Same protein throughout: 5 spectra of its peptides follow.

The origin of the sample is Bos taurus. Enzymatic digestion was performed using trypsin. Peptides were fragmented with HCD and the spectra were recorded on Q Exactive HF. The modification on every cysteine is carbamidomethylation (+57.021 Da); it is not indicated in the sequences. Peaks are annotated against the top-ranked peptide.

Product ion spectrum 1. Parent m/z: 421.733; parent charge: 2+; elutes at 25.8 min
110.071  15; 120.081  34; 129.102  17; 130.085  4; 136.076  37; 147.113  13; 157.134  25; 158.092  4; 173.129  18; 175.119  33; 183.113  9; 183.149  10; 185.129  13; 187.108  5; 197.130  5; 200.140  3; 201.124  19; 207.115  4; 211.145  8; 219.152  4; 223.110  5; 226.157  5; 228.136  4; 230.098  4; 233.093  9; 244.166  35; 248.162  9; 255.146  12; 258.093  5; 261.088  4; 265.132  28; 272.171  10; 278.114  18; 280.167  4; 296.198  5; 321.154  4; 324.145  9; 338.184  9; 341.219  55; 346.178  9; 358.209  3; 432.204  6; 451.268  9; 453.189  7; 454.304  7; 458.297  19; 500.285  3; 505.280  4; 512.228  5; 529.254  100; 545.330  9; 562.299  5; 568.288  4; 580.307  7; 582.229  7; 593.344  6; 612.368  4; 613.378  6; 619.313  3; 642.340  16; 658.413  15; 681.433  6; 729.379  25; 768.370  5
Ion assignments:
* 175.119 = y1 +R
* 272.171 = y2 +P
* 432.204 = y3 +C
* 529.254 = y4 +P
* 265.132 = y4++
* 642.340 = y5 +L
* 729.379 = y6 +S
* 201.124 = b2 +LS
* 158.092 = y1-NH3
* 255.146 = y2-NH3
* 512.228 = y4-NH3
* 183.113 = b2-H2O
* 296.198 = b3-H2O
* 173.129 = a2
Suggested sequence: LSLPCPR, secure, 99%
Probable co-eluting peptide: WHEEVEIYR, charge 3, m/z 420.87; its peaks: b2 324.145, y2 338.184, y3 451.268, b3 453.189, y4 580.307, b4 582.229

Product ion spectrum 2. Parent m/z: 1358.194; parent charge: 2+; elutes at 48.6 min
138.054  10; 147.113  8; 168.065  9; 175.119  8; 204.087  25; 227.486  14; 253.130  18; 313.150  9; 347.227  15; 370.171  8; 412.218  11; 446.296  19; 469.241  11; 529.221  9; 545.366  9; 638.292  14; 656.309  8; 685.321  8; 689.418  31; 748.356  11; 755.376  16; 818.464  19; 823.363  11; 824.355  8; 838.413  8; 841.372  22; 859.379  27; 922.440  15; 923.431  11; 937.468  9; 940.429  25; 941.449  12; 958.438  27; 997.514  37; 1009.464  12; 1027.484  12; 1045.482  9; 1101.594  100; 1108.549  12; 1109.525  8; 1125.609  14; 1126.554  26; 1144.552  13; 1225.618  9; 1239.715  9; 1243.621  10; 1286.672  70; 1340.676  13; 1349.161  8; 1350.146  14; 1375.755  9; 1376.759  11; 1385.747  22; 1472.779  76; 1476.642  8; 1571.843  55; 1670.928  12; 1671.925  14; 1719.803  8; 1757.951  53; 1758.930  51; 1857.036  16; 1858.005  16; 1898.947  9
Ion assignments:
* 147.113 = y1 +K
* 347.227 = y3 +TV
* 446.296 = y4 +V
* 545.366 = y5 +V
* 689.418 = y7 +GS
* 818.464 = y8 +E
* 1101.594 = y10 +PW
* 1286.672 = y12 +GQ
* 1385.747 = y13 +V
* 1472.779 = y14 +S
* 1571.843 = y15 +V
* 1670.928 = y16 +V
* 1757.951 = y17 +S
* 1857.036 = y18 +V
* 859.379 = b9
* 958.438 = b10 +V
* 1045.482 = b11 +S
* 1144.552 = b12 +V
* 1243.621 = b13 +V
* 529.221 = b6-H2O
* 841.372 = b9-H2O
* 940.429 = b10-H2O
* 1027.484 = b11-H2O
* 1126.554 = b12-H2O
* 1225.618 = b13-H2O
* 313.150 = internal PSQ
* 370.171 = internal GPSQ
* 412.218 = internal PSQV
* 656.309 = internal PWEGSV
* 1671.925 = y16 isotope
Suggested sequence: VSSTDGPSQVSVVSVGQPWEGSVVTVK, secure, 99%

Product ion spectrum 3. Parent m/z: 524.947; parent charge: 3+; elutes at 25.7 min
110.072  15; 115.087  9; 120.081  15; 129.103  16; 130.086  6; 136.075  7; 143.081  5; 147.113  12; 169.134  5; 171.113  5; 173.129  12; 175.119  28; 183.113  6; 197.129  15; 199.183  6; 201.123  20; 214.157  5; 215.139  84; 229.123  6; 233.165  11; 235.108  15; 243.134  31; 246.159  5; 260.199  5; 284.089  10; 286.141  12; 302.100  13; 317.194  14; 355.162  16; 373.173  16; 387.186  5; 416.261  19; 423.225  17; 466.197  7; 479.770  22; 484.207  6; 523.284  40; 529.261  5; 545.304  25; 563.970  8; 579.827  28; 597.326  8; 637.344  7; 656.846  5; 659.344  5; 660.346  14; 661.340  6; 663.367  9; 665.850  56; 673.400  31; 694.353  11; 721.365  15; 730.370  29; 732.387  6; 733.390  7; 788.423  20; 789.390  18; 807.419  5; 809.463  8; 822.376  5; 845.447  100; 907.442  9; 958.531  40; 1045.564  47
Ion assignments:
* 175.119 = y1 +R
* 246.159 = y2 +A
* 317.194 = y3 +A
* 416.261 = y4 +V
* 545.304 = y5 +E
* 673.400 = y6 +K
* 788.423 = y7 +D
* 845.447 = y8 +G
* 423.225 = y8++
* 958.531 = y9 +L
* 479.770 = y9++
* 1045.564 = y10 +S
* 523.284 = y10++
* 579.827 = y11++ +L
* 637.344 = y12++ +D
* 665.850 = y13++ +G
* 730.370 = y14++ +E
* 243.134 = b2 +LE
* 656.846 = y13-H2O++
* 721.365 = y14-H2O++
* 215.139 = a2
* 115.087 = internal AA-CO
* 143.081 = internal AA
* 171.113 = internal LG
* 173.129 = internal LS-CO
* 183.113 = internal LS-H2O
* 201.123 = internal LS
* 284.089 = internal EGD-H2O
* 286.141 = internal GDL
* 302.100 = internal EGD
* 355.162 = internal DKE-H2O
* 373.173 = internal DKE
Suggested sequence: LEGDLSLGDKEVAAR, secure, 99%

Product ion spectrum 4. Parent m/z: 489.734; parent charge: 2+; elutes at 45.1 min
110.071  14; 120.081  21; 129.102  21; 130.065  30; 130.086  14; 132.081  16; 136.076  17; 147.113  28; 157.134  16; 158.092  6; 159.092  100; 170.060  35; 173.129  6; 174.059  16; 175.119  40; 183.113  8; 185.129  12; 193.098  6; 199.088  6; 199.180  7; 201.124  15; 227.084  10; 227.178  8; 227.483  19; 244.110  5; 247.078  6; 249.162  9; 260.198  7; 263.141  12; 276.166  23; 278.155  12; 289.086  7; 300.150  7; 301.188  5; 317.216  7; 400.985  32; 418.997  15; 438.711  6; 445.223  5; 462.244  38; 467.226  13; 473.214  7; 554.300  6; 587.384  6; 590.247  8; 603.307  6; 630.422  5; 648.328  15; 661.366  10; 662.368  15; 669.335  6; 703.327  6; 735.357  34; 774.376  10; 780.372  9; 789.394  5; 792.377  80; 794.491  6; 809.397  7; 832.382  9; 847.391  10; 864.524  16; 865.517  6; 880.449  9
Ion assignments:
* 175.119 = y1 +R
* 276.166 = y2 +T
* 462.244 = y3 +W
* 648.328 = y4 +W
* 735.357 = y5 +S
* 792.377 = y6 +G
* 244.110 = b2 +WG
* 158.092 = y1-NH3
* 445.223 = y3-NH3
* 774.376 = y6-H2O
* 159.092 = imm(W)
Suggested sequence: WGSWWTR, secure, 99%

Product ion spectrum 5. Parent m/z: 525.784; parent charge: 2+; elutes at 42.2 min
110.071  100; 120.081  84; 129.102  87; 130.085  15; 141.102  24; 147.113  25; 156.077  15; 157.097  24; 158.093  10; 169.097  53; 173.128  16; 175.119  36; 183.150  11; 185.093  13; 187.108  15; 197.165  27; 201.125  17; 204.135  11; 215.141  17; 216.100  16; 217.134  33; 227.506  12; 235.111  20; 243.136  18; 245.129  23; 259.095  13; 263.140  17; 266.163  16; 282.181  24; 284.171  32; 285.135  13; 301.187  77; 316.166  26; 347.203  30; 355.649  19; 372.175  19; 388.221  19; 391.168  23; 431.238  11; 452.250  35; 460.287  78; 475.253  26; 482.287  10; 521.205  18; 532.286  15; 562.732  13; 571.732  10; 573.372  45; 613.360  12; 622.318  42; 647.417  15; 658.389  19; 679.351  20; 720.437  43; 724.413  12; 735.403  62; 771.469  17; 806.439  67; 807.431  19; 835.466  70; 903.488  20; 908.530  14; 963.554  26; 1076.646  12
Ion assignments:
* 147.113 = y1 +K
* 204.135 = y2 +G
* 301.187 = y3 +P
* 388.221 = y4 +S
* 475.253 = y5 +S
* 622.318 = y6 +F
* 735.403 = y7 +L
* 806.439 = y8 +A
* 903.488 = y9 +P
* 452.250 = y9++
* 245.129 = b2 +FP
* 316.166 = b3 +A
* 129.102 = y1-H2O
* 130.085 = y1-NH3
* 187.108 = y2-NH3
* 217.134 = a2
* 282.181 = internal PAL
* 120.081 = imm(F)
Suggested sequence: FPALFSSPGK, secure, 99%

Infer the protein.
AHNAK nucleoprotein 2 (AHNAK2, A0A3Q1MK97).